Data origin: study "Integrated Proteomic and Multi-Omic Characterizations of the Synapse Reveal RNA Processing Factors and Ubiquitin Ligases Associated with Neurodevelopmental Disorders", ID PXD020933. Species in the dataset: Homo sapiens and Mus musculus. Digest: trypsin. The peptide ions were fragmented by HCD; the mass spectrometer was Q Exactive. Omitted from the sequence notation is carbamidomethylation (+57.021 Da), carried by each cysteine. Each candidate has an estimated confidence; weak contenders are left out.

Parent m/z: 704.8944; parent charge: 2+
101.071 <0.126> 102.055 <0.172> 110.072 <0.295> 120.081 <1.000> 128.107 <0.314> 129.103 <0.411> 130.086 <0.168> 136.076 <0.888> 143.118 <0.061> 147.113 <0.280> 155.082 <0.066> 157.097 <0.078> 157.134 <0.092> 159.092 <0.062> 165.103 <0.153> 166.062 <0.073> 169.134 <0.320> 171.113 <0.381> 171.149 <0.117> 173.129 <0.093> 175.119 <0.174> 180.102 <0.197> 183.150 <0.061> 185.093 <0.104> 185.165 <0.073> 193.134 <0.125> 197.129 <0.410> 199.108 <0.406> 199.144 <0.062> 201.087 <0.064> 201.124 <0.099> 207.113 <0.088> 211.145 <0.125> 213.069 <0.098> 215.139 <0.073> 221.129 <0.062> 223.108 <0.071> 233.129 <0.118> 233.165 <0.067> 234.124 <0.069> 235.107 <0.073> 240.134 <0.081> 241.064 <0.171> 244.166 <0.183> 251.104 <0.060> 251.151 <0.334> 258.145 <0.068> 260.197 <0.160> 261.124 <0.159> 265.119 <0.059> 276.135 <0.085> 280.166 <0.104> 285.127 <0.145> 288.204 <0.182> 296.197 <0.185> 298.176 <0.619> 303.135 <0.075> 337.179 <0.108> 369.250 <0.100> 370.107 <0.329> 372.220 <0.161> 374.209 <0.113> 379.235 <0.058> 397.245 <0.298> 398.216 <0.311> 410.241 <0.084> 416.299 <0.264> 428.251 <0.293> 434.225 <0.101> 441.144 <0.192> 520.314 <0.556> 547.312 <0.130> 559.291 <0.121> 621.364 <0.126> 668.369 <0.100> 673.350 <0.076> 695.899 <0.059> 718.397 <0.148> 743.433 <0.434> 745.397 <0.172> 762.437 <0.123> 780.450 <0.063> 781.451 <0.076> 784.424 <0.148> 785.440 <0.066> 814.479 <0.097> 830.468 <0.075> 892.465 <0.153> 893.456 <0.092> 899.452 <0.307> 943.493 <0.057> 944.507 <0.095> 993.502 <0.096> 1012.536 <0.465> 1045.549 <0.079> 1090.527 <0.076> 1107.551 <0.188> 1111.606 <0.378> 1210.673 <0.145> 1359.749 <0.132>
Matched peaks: 147.113 = y1 +K, 260.197 = y2 +L, 520.314 = y4 +PY, 621.364 = y5 +T, 784.424 = y6 +Y, 899.452 = y7 +D, 1012.536 = y8 +I, 1111.606 = y9 +V, 1210.673 = y10 +V, 199.108 = b2 +TP, 298.176 = b3 +V, 397.245 = b4 +V, 129.103 = y1-H2O, 130.086 = y1-NH3, 280.166 = b3-H2O, 379.235 = b4-H2O, 171.113 = a2, 369.250 = a4, 296.197 = int PVV, 374.209 = int PYL, 136.076 = immonium Y
Candidate: TPVVIDYTPYLK, high, 99%
PTMs: none
Formula: C68H105N13O19
Calculated mass: 1407.7650 Da
Error: +6.6 ppm
Share of listed intensity explained: 36%
Cleavages seen: 9 of 11
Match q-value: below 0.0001
Observed mass: 1407.774 Da
Residues the ladder does not order: T1-P2, P9-Y10